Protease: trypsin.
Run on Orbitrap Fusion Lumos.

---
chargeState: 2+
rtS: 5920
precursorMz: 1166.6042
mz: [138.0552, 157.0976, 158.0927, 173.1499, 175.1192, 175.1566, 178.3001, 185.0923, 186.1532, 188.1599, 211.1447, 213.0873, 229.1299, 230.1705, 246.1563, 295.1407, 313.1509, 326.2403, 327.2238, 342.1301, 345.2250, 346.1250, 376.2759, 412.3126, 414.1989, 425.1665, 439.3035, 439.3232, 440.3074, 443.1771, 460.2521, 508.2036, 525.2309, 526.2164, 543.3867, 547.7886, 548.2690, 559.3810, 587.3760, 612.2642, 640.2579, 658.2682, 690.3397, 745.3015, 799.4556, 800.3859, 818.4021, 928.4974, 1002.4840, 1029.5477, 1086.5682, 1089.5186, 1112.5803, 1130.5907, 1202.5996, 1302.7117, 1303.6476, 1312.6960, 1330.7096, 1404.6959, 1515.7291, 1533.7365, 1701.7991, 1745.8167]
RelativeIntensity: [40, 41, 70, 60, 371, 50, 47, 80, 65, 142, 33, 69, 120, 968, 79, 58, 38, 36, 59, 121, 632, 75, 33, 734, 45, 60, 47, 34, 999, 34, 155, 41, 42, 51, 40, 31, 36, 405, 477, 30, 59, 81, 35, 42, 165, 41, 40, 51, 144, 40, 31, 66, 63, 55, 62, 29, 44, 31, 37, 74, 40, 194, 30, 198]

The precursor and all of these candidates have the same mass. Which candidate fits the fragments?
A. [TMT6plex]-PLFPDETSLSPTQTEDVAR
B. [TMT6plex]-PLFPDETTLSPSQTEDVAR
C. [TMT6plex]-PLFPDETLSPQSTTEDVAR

[TMT6plex]-PLFPDETTLSPSQTEDVAR, choice B. Compare the matched b and y ions: 16 for A, 21 for B and 15 for C.

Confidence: 0.99
Peak assignments: b2+ = 440.31, whole tag = 230.17, a2+ = 412.31, y3+ = 345.23, b3+ = 587.38, a3+ = 559.38, y1+ = 175.12, y16+ = 1745.82, y14+ = 1533.74, b5+ = 799.46, y4+ = 460.25, y9+ = 1002.48, int PDE = 342.13, y2-NH3+ = 229.13, int PSQTED = 658.27, int SP = 185.09, y2+ = 246.16, int DET = 346.13, y13+ = 1404.70, y1-NH3+ = 158.09, int PD = 213.09, y10+ = 1089.52, b8-H2O+ = 1112.58, y11+ = 1202.60, b1+ = 327.22, int PSQ-H2O = 295.14, b8+ = 1130.59, b6+ = 928.50, int PSQT = 414.20, y12+ = 1303.65, y7-H2O+ = 800.39, int SP-CO = 157.10, b7+ = 1029.55, y7+ = 818.40, y14-H2O+ = 1515.73, int PSQ = 313.15, b10+ = 1330.71, y6+ = 690.34, int PDET = 443.18, b10-H2O+ = 1312.70, a10+ = 1302.71